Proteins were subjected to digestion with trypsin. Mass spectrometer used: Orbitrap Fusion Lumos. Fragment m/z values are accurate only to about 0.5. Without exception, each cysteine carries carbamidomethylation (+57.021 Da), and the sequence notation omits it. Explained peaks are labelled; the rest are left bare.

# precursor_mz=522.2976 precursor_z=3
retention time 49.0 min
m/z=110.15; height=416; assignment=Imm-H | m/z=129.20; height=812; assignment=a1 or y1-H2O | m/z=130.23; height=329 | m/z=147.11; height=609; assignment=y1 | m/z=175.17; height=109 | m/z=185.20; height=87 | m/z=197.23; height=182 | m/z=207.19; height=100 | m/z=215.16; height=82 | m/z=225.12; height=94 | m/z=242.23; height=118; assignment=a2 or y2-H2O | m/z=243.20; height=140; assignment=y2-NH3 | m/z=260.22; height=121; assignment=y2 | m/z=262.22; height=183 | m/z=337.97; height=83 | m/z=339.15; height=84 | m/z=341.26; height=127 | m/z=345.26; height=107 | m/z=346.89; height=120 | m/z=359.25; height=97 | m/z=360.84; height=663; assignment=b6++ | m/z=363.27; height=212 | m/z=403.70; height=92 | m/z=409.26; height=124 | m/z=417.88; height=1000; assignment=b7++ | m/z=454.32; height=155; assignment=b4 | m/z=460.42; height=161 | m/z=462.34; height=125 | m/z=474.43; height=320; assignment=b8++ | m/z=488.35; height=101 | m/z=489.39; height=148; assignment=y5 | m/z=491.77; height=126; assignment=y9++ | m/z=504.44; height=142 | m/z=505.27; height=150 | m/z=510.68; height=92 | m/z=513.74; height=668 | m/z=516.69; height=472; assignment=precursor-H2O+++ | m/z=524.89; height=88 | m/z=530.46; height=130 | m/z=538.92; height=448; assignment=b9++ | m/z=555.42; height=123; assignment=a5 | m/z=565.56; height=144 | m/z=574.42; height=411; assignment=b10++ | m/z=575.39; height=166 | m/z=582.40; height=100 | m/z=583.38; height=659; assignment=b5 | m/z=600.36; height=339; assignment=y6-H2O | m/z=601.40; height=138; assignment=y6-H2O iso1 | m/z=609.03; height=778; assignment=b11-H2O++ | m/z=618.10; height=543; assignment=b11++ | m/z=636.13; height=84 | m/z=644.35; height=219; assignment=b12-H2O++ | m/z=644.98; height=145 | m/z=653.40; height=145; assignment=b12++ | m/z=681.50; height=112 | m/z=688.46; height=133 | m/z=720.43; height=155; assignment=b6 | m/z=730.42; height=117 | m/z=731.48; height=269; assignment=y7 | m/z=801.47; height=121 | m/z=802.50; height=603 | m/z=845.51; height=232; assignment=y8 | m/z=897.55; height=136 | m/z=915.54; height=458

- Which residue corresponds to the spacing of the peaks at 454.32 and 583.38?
  Observed 129.06, residue mass 129.04, matched to glutamate (E).

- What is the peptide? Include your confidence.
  {"RLLAEHNLEASAIK": "very strong"}

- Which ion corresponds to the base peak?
  At m/z 417.88 the ion is b7++, which denotes the first 7 residues (RLLAEHN), charge 2+.

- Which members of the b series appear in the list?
  b4, b5, b6, b7, b8, b9, b10, b11 and b12.

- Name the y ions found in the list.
  y1, y2, y5, y7, y8 and y9.